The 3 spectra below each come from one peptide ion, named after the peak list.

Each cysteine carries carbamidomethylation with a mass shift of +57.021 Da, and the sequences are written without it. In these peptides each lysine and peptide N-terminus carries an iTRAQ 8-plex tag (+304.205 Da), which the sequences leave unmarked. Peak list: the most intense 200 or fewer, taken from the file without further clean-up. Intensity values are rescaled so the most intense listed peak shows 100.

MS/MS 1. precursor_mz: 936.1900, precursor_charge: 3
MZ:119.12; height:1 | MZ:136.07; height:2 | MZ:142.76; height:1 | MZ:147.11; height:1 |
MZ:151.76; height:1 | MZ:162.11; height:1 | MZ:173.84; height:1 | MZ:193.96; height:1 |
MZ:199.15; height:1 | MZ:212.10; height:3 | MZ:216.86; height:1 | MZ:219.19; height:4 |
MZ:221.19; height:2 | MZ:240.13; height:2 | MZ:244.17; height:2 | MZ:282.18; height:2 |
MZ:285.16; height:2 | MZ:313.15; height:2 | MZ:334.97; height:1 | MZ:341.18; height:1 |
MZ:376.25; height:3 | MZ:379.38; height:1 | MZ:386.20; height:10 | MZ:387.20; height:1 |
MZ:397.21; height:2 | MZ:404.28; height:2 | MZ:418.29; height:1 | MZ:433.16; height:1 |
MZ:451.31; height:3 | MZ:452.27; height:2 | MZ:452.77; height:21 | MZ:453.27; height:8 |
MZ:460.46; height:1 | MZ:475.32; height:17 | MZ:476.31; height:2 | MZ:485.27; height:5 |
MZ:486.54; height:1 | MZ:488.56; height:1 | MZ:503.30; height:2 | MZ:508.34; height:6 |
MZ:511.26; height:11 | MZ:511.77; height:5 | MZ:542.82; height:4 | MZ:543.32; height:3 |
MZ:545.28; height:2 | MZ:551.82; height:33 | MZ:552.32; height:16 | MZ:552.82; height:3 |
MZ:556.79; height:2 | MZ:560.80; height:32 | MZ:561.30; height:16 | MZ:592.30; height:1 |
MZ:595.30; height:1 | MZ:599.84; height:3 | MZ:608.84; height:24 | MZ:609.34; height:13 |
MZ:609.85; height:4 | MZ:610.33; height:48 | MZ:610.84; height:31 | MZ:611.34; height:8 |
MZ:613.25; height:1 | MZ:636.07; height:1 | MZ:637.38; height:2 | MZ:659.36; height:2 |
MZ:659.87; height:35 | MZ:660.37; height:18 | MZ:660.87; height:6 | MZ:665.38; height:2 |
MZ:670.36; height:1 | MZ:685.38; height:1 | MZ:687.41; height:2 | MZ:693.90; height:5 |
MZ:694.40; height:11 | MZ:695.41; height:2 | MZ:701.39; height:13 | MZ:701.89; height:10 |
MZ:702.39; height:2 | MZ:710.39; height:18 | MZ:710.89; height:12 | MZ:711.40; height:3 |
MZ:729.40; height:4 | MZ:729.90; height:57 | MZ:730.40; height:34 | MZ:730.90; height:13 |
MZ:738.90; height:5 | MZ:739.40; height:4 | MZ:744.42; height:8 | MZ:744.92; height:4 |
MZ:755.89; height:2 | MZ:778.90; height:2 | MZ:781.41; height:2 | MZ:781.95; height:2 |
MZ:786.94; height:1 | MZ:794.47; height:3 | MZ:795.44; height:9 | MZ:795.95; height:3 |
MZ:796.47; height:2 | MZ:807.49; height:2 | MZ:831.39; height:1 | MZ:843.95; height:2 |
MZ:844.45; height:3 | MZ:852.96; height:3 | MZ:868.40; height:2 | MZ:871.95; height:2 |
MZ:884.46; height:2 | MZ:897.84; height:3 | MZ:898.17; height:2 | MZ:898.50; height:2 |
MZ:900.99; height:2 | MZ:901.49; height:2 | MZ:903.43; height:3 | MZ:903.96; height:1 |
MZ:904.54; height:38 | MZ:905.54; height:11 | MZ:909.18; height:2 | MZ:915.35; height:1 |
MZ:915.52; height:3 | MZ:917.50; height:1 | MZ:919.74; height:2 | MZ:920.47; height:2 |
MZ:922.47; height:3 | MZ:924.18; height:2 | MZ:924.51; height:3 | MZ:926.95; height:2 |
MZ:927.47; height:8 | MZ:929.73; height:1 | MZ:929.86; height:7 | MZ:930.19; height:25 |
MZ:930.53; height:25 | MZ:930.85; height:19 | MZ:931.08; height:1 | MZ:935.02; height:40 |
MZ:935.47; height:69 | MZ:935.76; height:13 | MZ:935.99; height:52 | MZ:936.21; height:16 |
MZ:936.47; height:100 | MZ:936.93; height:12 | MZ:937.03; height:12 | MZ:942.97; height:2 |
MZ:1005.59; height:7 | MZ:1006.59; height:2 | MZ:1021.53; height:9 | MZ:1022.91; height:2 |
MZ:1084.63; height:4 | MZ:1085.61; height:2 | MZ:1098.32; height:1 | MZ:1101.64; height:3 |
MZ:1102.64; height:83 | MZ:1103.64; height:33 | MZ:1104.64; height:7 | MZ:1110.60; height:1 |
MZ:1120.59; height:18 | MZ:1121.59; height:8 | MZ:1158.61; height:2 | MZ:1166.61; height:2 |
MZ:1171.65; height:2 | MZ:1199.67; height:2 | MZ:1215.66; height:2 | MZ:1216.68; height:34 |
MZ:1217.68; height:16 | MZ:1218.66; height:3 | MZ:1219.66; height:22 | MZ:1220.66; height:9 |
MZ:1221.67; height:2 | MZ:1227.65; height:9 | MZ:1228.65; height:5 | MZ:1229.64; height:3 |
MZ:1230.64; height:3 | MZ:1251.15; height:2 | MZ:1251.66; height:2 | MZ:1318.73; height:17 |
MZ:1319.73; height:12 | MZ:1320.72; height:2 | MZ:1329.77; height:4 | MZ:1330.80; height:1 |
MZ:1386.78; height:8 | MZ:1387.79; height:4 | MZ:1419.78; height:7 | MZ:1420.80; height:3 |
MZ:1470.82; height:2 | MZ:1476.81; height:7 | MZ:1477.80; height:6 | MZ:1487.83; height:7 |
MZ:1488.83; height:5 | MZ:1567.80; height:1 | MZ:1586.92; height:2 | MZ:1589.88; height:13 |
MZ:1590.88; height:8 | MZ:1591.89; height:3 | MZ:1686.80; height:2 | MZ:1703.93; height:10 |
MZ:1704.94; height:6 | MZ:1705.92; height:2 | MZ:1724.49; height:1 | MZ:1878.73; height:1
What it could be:
1) AVPN[+0.9840]GNYVVVTGINPTPLGEGK picked at isotope +1 | 0.90
Matched intensity: 44% | Bonds covered: 18 of 21 | Precursor neutral mass: 2805.548 Da (M+1 peak) | Stretches of unproven order: P3-N4, N6-Y7, G21-K22
Identified fragments:
  119.12 reporter
  136.07 Imm-Y
  199.15 internal VV
  212.10 internal NP
  285.16 internal GIN
  313.15 internal NPT
  376.25 b1
  386.20 internal TGIN
  452.77 y6^2
  453.27 y6^2 13C
  475.32 b2
  476.31 b2 13C
  503.30 y7^2
  508.34 y2
  542.82 y8-18^2
  551.82 y8^2
  552.32 y8^2 13C
  552.82 y8^2 13C2
  599.84 y9-18^2
  608.84 y9^2
  609.34 y9^2 13C
  609.85 y9^2 13C2
  637.38 y3
  665.38 y10^2
  685.38 y11-17^2
  687.41 b4
  693.90 y11^2
  694.40 y4
  744.42 b5
  807.49 y5
  904.54 y6
  905.54 y6 13C
  929.86 precursor-18^3
  930.19 precursor-17^3
  930.53 precursor-17^3 13C
  930.85 precursor-17^3 13C2
  1005.59 y7
  1006.59 y7 13C
  1021.53 b7
  1084.63 y8-18
  1085.61 y8-17
  1102.64 y8
  1103.64 y8 13C
  1104.64 y8 13C2
  1120.59 b8
  1121.59 b8 13C
  1199.67 y9-17
  1215.66 y21^2
  1216.68 y9
  1217.68 y9 13C
  1219.66 b9
  1220.66 b9 13C
  1221.67 b9 13C2
  1318.73 b10
  1319.73 b10 13C
  1329.77 y10
  1386.78 y11
  1387.79 y11 13C
  1419.78 b11
  1470.82 y12-17
  1476.81 b12
  1477.80 b12 13C
  1487.83 y12
  1488.83 y12 13C
  1586.92 y13
  1589.88 b13
  1590.88 b13 13C
  1591.89 b13 13C2
  1703.93 b14
  1704.94 b14 13C

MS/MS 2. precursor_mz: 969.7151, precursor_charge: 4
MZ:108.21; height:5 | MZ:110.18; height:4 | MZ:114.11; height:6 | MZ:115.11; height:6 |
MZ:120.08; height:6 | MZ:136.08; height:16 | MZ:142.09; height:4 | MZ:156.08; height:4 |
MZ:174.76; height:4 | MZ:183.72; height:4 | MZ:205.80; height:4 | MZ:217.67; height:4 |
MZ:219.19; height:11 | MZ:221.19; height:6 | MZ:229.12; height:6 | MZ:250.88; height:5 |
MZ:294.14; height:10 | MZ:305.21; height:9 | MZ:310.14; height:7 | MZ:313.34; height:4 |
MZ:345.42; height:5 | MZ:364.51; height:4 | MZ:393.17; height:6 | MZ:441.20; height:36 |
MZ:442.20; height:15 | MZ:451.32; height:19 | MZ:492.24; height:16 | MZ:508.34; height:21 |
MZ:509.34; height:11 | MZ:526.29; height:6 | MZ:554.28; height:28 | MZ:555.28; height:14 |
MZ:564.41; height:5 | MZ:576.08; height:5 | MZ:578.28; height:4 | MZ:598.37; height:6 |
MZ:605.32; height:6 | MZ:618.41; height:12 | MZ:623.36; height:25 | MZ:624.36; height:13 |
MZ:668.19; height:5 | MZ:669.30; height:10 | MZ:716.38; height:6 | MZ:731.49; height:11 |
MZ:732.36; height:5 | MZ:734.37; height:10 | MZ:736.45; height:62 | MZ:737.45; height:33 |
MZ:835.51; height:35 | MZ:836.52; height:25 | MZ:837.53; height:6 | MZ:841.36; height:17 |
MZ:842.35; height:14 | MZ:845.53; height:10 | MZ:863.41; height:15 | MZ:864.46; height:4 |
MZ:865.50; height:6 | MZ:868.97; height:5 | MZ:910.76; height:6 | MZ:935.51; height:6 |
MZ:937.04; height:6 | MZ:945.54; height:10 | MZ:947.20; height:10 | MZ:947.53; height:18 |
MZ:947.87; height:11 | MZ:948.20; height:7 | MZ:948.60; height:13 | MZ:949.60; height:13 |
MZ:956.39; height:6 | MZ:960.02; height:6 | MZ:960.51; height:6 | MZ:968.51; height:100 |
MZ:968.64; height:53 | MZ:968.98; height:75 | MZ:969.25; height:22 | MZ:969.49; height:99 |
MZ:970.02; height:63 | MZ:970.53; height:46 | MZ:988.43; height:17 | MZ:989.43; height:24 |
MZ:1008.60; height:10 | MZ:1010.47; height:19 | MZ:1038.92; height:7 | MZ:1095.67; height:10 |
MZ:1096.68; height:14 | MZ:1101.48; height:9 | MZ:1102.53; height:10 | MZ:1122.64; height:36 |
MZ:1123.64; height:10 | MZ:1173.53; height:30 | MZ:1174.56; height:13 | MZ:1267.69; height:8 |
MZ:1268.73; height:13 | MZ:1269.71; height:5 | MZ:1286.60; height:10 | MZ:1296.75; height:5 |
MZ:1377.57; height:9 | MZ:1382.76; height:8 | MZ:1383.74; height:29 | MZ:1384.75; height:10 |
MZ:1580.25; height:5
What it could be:
1) SIIINYNPETVSTDYDESDQLYFEELSTER picked at isotope +1 | 0.85
Matched intensity: 14% | Bonds covered: 12 of 29 | Precursor neutral mass: 3874.831 Da (M+1 peak) | Stretches of unproven order: S1-I3, P8-Q20, S27-R30
Identified fragments:
  114.11 reporter
  115.11 reporter
  136.08 Imm-Y
  492.24 y4
  605.32 y5
  618.41 b3
  731.49 b4
  734.37 y6
  845.53 b5
  863.41 y7
  1008.60 b6
  1010.47 y8
  1122.64 b7
  1123.64 b7 13C
  1173.53 y9
  1286.60 y10

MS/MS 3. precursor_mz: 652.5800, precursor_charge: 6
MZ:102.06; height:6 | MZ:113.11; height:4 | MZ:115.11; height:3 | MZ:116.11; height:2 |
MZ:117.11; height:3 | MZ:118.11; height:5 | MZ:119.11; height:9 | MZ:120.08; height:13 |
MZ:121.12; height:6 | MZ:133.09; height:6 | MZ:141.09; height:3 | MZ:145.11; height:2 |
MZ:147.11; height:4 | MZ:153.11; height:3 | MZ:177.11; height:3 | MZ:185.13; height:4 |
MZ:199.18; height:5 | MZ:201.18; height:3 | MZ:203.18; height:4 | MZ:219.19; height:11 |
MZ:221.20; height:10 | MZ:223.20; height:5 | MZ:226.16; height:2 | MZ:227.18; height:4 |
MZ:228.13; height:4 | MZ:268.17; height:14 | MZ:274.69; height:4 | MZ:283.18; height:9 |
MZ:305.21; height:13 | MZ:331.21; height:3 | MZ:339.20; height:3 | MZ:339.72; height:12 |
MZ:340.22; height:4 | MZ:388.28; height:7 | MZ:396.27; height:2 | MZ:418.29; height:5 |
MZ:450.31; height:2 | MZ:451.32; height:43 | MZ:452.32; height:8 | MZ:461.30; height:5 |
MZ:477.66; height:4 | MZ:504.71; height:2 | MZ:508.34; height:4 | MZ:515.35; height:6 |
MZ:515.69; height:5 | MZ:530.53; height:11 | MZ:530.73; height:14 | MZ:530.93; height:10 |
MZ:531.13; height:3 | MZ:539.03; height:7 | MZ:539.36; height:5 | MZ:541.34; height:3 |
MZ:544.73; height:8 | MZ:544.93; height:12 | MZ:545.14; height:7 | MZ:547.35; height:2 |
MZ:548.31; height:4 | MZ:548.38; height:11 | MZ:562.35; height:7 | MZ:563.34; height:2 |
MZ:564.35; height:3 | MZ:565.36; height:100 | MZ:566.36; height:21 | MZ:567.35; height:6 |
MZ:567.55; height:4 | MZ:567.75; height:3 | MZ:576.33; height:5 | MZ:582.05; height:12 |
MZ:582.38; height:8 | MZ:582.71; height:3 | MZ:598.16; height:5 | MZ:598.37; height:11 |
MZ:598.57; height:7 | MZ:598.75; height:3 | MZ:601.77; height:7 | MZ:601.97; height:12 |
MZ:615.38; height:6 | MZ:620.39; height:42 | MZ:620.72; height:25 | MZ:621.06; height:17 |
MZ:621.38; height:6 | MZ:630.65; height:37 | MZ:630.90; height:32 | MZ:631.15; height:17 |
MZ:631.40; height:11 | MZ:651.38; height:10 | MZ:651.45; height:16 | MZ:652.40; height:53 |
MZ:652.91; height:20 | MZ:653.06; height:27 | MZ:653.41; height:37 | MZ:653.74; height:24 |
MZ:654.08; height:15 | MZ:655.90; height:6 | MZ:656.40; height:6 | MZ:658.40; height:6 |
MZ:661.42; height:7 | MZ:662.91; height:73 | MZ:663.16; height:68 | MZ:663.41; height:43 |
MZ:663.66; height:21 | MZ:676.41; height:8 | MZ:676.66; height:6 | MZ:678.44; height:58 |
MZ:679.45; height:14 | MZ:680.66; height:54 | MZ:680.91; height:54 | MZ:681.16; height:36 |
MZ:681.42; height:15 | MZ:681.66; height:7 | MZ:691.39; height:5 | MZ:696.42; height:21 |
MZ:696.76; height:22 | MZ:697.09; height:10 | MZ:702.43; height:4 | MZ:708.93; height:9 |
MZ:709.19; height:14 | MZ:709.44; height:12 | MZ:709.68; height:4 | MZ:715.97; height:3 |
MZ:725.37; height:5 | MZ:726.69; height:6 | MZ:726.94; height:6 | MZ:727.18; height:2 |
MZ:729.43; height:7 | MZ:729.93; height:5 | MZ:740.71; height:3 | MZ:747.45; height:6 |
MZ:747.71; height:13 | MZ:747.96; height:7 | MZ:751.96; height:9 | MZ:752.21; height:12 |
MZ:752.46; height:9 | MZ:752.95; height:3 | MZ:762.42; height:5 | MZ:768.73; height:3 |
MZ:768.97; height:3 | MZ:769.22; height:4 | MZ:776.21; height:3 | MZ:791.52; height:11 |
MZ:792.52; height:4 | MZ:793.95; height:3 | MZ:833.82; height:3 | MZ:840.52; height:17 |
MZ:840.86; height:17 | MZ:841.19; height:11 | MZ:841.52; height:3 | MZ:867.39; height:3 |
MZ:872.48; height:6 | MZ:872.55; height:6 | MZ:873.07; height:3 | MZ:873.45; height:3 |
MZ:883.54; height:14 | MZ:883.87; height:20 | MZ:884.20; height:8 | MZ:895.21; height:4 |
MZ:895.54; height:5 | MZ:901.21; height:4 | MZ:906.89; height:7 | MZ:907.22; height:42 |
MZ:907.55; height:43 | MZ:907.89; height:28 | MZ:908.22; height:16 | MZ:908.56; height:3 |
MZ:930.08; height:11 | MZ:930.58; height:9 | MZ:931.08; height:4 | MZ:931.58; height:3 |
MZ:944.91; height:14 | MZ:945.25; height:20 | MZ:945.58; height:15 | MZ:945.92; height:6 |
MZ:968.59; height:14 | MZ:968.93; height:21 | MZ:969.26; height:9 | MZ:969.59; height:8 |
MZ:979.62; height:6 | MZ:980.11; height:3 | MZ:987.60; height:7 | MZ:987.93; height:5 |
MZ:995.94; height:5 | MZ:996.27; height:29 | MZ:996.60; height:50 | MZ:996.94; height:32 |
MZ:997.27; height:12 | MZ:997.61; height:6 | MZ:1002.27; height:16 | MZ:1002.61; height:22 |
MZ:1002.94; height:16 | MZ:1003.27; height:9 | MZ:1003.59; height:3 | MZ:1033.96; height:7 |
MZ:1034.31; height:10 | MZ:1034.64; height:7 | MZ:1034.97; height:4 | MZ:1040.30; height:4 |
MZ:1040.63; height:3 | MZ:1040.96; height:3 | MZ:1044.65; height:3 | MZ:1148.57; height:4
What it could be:
1) TKRPLLIIAEDVEKEALATLILNK picked at isotope +2 | 0.99
Matched intensity: 40% | Bonds covered: 17 of 23 | Precursor neutral mass: 3909.436 Da (M+2 peak) | Stretches of unproven order: T1-I7
Identified fragments:
  102.06 Imm-E
  113.11 reporter
  115.11 reporter
  116.11 reporter
  117.11 reporter
  118.11 reporter
  119.11 reporter
  121.12 reporter
  226.16 y1^2
  283.18 y2^2
  331.21 y3-17^2
  339.72 y3^2
  340.22 y3^2 13C
  396.27 y4^2
  451.32 y1
  452.32 y1 13C
  477.66 b7^3
  515.35 b8^3
  515.69 b8^3 13C
  539.03 b9^3
  539.36 b9^3 13C
  547.35 y2-18
  565.36 y2
  566.36 y2 13C
  582.05 b10^3
  582.38 b10^3 13C
  620.39 b11^3
  620.72 b11^3 13C
  621.06 b11^3 13C2
  661.42 y3-17
  678.44 y3
  679.45 y3 13C
  691.39 internal EKE
  696.42 b13^3
  696.76 b13^3 13C
  697.09 b13^3 13C2
  762.42 internal EKEA
  791.52 y4
  840.52 b14^3
  840.86 b14^3 13C
  841.19 b14^3 13C2
  841.52 b14^3 13C3
  883.54 b15^3
  883.87 b15^3 13C
  884.20 b15^3 13C2
  907.22 b16^3
  907.55 b16^3 13C
  907.89 b16^3 13C2
  908.22 b16^3 13C3
  930.08 b11^2
  930.58 b11^2 13C
  931.08 b11^2 13C2
  931.58 b11^2 13C3
  944.91 b17^3
  945.25 b17^3 13C
  945.58 b17^3 13C2
  945.92 b17^3 13C3
  968.59 b18^3
  968.93 b18^3 13C
  969.26 b18^3 13C2
  969.59 b18^3 13C3
  979.62 b12^2
  1002.27 b19^3
  1002.61 b19^3 13C
  1002.94 b19^3 13C2
  1003.27 b19^3 13C3

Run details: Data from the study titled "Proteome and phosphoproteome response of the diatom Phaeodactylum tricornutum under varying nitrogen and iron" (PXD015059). Taxonomy: Phaeodactylum tricornutum. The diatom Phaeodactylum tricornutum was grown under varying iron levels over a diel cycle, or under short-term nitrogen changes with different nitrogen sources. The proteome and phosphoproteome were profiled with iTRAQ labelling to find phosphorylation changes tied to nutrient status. enzyme=trypsin. The instrument was LTQ Orbitrap Velos.